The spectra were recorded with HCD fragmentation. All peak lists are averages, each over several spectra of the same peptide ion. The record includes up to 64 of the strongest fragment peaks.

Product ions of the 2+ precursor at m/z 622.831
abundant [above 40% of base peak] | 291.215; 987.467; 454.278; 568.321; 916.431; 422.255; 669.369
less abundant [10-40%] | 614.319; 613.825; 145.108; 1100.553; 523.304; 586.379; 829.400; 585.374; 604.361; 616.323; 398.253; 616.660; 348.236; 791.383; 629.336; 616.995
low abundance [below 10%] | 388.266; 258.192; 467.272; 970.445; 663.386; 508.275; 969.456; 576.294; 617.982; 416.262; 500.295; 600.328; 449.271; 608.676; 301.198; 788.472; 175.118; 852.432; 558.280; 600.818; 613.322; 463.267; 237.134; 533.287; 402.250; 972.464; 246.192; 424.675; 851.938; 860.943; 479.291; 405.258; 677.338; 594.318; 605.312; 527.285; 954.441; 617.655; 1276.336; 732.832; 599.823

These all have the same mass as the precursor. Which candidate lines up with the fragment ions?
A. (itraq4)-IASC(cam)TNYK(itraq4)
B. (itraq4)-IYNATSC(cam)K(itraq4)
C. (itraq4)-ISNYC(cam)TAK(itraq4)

(itraq4)-IASC(cam)TNYK(itraq4) (A).

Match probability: 0.99
Peak annotations: 291.215 (y1), 987.467 (y7), 454.278 (y2), 568.321 (y3), 916.431 (y6), 669.369 (y4), 614.319 (p-NH3++), 613.825 (p-H2O++), 145.108 (tag ion), 829.400 (y5), 398.253 (b3-H2O), 791.383 (b6), 388.266 (a3), 258.192 (b1), 970.445 (y7-NH3), 969.456 (y7-H2O), 576.294 (b4), 416.262 (b3), 558.280 (b4-H2O), 677.338 (b5), 954.441 (b7)